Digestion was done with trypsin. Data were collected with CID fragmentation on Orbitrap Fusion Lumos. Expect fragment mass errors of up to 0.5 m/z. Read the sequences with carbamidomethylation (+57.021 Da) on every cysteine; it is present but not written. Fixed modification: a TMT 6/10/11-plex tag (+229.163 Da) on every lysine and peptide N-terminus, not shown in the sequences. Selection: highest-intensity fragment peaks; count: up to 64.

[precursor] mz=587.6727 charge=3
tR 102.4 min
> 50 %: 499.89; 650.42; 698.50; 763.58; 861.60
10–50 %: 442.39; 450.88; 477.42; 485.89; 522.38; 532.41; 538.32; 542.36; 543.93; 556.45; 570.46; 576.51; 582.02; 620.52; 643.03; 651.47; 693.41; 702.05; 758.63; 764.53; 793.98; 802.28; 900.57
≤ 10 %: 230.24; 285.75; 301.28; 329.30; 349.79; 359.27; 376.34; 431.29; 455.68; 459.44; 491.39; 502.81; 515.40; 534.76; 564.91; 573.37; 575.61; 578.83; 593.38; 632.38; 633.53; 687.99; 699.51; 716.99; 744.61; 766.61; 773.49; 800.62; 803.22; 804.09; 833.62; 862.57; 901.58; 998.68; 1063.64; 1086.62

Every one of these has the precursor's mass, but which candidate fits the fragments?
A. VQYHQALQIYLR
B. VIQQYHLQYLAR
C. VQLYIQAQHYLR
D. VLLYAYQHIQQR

B, peptide VIQQYHLQYLAR. How many b and y ions does each candidate match? 6 for A, 21 for B, 5 for C and 7 for D.

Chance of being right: 99%
Peak labels: 285.75: b3++; 301.28: a1; 329.30: b1; 359.27: y3; 442.39: b2; 450.88: y7++; 499.89: b6++; 522.38: y4; 532.41: y8++; 542.36: a3; 556.45: b7++; 570.46: b3; 582.02: precursor-H2O+++; 620.52: b8++; 632.38: y5-H2O; 650.42: y5; 651.47: y5 iso1; 698.50: b4; 699.51: b4 iso1; 702.05: b9++; 716.99: y11++; 758.63: b10++; 763.58: y6; 764.53: y6 iso1; 793.98: b11++; 833.62: a5; 861.60: b5; 862.57: b5 iso1; 900.57: y7; 901.58: y7 iso1; 998.68: b6; 1063.64: y8